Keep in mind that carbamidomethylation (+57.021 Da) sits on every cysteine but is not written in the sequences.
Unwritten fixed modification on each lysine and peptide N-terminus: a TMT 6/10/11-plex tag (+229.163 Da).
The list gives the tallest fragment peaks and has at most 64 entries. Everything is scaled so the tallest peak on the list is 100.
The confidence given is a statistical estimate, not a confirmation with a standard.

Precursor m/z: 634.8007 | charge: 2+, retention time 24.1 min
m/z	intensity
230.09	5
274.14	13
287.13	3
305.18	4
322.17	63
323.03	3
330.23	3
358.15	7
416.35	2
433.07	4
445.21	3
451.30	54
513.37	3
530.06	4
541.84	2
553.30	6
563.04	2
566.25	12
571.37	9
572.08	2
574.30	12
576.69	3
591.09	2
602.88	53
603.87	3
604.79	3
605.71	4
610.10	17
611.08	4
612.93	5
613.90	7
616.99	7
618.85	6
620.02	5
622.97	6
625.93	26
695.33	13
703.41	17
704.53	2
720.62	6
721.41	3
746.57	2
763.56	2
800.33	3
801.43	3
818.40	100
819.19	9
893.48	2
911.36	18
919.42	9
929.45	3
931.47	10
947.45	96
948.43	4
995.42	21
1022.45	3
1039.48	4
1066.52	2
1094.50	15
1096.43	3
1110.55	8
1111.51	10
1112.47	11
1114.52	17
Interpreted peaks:
| m/z | ion |
|---|---|
| 305.18 | y2-NH3 |
| 322.17 | y2 |
| 330.23 | a1 |
| 358.15 | b1 |
| 445.21 | b2 |
| 451.30 | y3 |
| 566.25 | y4 |
| 574.30 | b3 |
| 625.93 | parent-H2O^2 |
| 695.33 | y5 |
| 703.41 | b4 |
| 704.53 | b4 iso1 |
| 800.33 | b5-H2O |
| 818.40 | b5 |
| 893.48 | y7-H2O |
| 911.36 | y7 |
| 919.42 | a6 |
| 929.45 | b6-H2O |
| 947.45 | b6 |
| 948.43 | b6 iso1 |
| 1066.52 | a7 |
| 1094.50 | b7 |
What it could be:
  QSEEDEFR | confident, 99%
Molecular formula: C50[13C]4H82N13[15N]O21; Precursor mass error: -1.2 ppm; Share of listed intensity explained: 61%; Bonds covered: 7 of 7; Protein: PALM2-AKAP2 fusion protein (PALM2AKAP2, Q9Y2D5); Protein positions: 69-76

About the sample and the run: Sample species: Homo sapiens. The protein sample was treated with trypsin for digestion. Instrument: Orbitrap Fusion Lumos, CID. Low-resolution MS/MS; allow 0.5 m/z on fragment masses.